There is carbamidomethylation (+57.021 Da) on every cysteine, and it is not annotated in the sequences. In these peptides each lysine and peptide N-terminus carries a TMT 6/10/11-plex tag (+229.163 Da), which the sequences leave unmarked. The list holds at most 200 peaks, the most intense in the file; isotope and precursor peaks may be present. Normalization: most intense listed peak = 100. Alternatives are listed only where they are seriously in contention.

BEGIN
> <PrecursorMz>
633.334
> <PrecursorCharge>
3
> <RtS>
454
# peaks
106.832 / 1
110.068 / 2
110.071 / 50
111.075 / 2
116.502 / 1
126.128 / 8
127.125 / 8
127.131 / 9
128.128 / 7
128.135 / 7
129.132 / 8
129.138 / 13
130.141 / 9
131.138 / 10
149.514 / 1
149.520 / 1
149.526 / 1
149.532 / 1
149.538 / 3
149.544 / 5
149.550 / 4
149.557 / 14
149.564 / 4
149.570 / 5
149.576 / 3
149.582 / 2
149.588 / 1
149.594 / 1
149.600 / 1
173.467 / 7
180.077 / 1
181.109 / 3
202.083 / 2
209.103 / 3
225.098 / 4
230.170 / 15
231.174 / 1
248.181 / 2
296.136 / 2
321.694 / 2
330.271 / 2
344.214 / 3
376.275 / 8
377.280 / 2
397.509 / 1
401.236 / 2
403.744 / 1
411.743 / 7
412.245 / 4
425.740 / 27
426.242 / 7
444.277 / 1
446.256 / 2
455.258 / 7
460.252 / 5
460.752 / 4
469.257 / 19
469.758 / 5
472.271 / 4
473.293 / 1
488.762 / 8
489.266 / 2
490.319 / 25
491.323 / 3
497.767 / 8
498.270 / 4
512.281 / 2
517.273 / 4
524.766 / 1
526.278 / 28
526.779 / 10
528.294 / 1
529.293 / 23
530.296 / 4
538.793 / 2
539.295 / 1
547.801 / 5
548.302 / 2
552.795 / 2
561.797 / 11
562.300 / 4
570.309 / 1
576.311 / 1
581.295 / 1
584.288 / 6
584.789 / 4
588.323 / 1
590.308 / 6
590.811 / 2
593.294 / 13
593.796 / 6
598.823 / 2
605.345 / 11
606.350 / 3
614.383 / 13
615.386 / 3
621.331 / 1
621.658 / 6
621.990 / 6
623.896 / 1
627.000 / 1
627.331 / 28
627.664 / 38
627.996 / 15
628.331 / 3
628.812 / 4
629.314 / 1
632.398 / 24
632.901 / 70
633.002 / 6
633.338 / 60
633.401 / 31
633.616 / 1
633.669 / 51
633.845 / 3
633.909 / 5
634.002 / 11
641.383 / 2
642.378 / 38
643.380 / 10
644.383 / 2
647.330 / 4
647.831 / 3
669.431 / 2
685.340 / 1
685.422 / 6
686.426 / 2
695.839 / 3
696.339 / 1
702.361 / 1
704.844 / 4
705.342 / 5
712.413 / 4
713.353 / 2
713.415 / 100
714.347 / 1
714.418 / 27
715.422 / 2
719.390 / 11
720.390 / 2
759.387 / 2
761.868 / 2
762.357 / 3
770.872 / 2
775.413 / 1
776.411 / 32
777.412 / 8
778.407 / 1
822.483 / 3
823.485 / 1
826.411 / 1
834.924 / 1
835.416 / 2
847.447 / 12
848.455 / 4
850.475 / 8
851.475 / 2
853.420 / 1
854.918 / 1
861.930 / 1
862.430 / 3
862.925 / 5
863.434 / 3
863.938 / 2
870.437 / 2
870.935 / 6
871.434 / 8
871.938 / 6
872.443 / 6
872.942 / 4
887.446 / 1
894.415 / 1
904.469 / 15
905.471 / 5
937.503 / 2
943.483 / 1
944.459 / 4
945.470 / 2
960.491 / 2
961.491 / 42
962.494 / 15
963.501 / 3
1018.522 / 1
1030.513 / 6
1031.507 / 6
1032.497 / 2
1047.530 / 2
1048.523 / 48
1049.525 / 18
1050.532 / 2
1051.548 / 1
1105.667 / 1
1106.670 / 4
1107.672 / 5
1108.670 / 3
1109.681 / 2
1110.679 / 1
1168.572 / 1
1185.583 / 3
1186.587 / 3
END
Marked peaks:
376.275: y1 +K
490.319: y2 +N
605.345: y3 +D
719.390: y4 +N
776.411: y5 +G
847.447: y6 +A
904.469: y7 +G
961.491: y8 +G
1048.523: y9 +S
524.766: y9++
1185.583: y10 +H
593.294: y10++
628.812: y11++ +A
344.214: b1 +N
401.236: b2 +G
472.271: b3 +A
529.293: b4 +G
642.378: b5 +I
713.415: b6 +A
850.475: b7 +H
425.740: b7++
937.503: b8 +S
469.257: b8++
497.767: b9++ +G
1051.548: b10 +G
526.278: b10++
561.797: b11++ +A
590.308: b12++ +G
647.330: b13++ +N
704.844: b14++ +D
761.868: b15++ +N
473.293: y2-NH3
588.323: y3-NH3
702.361: y4-NH3
759.387: y5-NH3
887.446: y7-NH3
943.483: y8-H2O
944.459: y8-NH3
1030.513: y9-H2O
584.288: y10-H2O++
460.252: b8-H2O++
488.762: b9-H2O++
517.273: b10-H2O++
552.795: b11-H2O++
695.839: b14-H2O++
444.277: a3
614.383: a5
685.422: a6
822.483: a7
627.331: prec-H2O+++
627.664: prec-NH3+++
633.338: prec+++
181.109: internal-AH-CO
202.083: internal-SGG
209.103: internal-AH
225.098: internal-HS
296.136: internal-AHS
110.071: imm. H
230.170: tag ion
126.128: reporter ion
127.125: reporter ion
127.131: reporter ion
128.128: reporter ion
128.135: reporter ion
129.132: reporter ion
129.138: reporter ion
130.141: reporter ion
131.138: reporter ion
111.075: imm. H M+1
231.174: tag ion M+1
377.280: y1 M+1
426.242: b7++ M+1
460.752: b8-H2O++ M+1
469.758: b8++ M+1
489.266: b9-H2O++ M+1
491.323: y2 M+1
498.270: b9++ M+1
526.779: b10++ M+1
530.296: b4 M+1
562.300: b11++ M+1
584.789: y10-H2O++ M+1
590.811: b12++ M+1
593.796: y10++ M+1
606.350: y3 M+1
615.386: a5 M+1
627.996: prec-NH3+++ M+1
628.331: prec-NH3+++ M+2
629.314: y11++ M+1
633.669: prec+++ M+1
634.002: prec+++ M+2
643.380: b5 M+1
644.383: b5 M+2
647.831: b13++ M+1
686.426: a6 M+1
696.339: b14-H2O++ M+1
705.342: b14++ M+1
714.418: b6 M+1
715.422: b6 M+2
720.390: y4 M+1
777.412: y5 M+1
823.485: a7 M+1
848.455: y6 M+1
851.475: b7 M+1
905.471: y7 M+1
945.470: y8-NH3 M+1
962.494: y8 M+1
963.501: y8 M+2
1049.525: y9 M+1
1050.532: y9 M+2
1186.587: y10 M+1
Interpretation: NGAGIAHSGGAGNDNK
Match confidence: secure
Chemical formula: C72[13C]8H130N24[15N]2O27 | Share of listed intensity explained: 76% | Bonds covered: 15 of 15 | Species: Chaetomium thermophilum | Residues the ladder does not order: none

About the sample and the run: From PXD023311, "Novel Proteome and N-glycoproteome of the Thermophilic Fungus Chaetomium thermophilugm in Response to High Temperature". Species sampled: Thermochaetoides thermophila. Sample conditions: strain: CGMCC 3.17990; material: mycelium; medium: CCM medium; time: 3 days growth; temperature: 30, 50 and 55 °C mixed in one TMT set; fraction: 15. Proteins were subjected to digestion with trypsin. The instrument was Q Exactive Plus, and the fragmentation method was HCD.